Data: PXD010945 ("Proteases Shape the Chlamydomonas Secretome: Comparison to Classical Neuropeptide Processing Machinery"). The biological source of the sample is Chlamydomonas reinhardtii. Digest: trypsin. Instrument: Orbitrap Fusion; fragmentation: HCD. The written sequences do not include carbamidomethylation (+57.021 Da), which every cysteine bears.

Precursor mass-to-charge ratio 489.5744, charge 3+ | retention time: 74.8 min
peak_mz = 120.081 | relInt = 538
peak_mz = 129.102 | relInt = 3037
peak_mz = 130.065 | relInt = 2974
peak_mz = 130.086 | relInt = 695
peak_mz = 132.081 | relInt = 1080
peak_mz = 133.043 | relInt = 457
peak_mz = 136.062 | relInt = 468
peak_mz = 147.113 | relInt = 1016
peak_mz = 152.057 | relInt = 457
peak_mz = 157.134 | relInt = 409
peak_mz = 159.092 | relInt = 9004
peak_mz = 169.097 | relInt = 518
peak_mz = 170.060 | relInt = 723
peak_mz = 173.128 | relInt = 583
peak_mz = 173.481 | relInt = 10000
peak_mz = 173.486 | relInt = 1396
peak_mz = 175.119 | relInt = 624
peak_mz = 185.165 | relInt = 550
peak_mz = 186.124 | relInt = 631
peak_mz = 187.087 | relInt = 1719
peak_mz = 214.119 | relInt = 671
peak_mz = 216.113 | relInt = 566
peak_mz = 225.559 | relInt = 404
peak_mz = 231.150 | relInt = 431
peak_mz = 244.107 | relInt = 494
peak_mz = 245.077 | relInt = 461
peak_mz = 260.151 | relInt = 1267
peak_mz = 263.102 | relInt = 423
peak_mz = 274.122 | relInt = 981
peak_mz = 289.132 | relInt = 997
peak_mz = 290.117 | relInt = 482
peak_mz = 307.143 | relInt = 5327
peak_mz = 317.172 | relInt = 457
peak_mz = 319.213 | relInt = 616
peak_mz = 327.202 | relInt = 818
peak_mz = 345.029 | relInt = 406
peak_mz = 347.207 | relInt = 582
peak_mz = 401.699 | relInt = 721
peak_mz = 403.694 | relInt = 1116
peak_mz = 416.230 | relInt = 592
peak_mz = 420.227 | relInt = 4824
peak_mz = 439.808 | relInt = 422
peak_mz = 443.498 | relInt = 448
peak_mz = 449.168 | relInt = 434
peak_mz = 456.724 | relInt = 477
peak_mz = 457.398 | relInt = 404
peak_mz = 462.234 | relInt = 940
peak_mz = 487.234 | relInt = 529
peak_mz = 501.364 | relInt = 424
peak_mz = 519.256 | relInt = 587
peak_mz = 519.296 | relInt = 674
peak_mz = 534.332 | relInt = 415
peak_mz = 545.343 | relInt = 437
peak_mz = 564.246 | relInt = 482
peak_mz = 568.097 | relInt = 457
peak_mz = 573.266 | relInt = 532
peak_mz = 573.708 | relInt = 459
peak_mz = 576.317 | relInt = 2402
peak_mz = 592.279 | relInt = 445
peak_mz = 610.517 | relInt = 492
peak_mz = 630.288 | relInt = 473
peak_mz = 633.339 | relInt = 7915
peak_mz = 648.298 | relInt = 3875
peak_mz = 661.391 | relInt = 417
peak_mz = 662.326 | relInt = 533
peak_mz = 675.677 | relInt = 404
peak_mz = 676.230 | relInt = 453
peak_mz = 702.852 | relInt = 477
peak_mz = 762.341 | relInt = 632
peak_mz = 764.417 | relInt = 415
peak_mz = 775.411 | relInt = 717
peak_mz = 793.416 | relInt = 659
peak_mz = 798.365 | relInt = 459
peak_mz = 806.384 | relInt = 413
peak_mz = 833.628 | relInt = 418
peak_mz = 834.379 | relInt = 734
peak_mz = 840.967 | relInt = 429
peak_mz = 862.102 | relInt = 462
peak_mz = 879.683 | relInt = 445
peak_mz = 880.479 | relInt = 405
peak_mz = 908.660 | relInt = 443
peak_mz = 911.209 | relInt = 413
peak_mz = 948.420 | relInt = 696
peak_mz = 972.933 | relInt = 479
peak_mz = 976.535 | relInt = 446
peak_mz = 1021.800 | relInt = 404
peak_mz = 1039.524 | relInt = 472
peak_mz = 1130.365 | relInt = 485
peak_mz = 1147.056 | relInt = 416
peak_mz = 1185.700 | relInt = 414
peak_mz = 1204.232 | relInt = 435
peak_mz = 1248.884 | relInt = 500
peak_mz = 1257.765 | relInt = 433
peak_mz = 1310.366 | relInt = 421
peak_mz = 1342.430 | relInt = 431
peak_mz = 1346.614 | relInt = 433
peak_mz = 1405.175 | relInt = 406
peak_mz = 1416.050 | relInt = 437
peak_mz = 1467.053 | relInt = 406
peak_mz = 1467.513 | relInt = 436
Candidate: KAFDEGWGGVICK
Assignment confidence: 0.99
Modified residues: only the fixed ones
Precursor mass error: -0.7 ppm
Matched intensity: 53%
Protein's organism: Chlamydomonas reinhardtii
Neutral mass: 1465.701 Da
Stretches of unproven order: K1-F3, E5-G6
Identified fragments: 147.113 [y1] | 307.143 [y2] | 420.227 [y3] | 519.296 [y4] | 260.151 [y4 2+] | 576.317 [y5] | 633.339 [y6] | 317.172 [y6 2+] | 347.207 [b3] | 462.234 [b4] | 648.298 [b6] | 834.379 [b7] | 948.420 [b9] | 129.102 [y1-H2O] | 130.086 [y1-NH3] | 289.132 [y2-H2O] | 290.117 [y2-NH3] | 401.699 [y7-NH3 2+] | 573.266 [b5-H2O] | 630.288 [b6-H2O] | 319.213 [a3] | 806.384 [a7] | 214.119 [internal-GGV] | 216.113 [internal-GW-CO] | 244.107 [internal-GW] | 245.077 [internal-DE] | 263.102 [internal-FD] | 274.122 [internal-IC] | 327.202 [internal-GGVI] | 449.168 [internal-FDEG] | 120.081 [F immonium] | 133.043 [C(cam) immonium] | 159.092 [W immonium]